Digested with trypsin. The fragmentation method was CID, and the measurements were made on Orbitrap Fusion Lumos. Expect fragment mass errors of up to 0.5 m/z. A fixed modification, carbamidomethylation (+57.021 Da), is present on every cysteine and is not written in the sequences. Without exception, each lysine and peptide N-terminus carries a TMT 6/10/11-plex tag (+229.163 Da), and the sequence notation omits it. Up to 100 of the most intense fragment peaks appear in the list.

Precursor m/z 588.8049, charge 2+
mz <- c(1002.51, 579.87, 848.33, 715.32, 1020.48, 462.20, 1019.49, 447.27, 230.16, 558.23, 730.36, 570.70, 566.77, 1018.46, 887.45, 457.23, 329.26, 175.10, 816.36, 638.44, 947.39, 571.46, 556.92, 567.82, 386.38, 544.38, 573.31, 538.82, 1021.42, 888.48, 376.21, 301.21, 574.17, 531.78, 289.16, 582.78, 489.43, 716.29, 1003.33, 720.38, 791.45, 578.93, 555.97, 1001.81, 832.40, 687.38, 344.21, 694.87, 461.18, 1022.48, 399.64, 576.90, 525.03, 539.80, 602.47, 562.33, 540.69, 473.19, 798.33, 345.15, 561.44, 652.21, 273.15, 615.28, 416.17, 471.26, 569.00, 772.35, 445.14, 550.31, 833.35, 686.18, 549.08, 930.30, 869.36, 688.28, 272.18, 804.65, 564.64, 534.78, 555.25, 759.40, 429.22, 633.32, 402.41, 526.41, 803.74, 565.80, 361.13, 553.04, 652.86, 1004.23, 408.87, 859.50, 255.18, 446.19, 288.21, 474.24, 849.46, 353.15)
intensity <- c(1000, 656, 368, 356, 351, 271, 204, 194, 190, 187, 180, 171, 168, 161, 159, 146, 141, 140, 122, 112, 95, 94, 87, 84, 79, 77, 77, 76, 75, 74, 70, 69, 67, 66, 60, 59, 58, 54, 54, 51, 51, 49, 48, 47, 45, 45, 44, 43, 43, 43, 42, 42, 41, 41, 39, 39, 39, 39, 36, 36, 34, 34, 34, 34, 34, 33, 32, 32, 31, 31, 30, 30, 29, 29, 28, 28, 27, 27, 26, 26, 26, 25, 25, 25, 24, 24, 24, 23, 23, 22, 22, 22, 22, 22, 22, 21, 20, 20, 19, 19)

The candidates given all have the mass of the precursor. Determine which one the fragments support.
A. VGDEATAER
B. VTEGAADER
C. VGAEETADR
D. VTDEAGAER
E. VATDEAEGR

The answer is C, VGAEETADR.

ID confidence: confident, 99%
Matched peaks:
m/z 175.10: y1
m/z 301.21: a1
m/z 329.26: b1
m/z 361.13: y3
m/z 429.22: a3
m/z 445.14: y4-NH3
m/z 457.23: b3
m/z 462.20: y4
m/z 573.31: y5-H2O
m/z 579.87: p-H2O++
m/z 715.32: b5
m/z 716.29: b5 M+1
m/z 720.38: y6
m/z 816.36: b6
m/z 848.33: y8
m/z 849.46: y8 M+1
m/z 887.45: b7
m/z 888.48: b7 M+1
m/z 1002.51: b8
m/z 1003.33: b8 M+1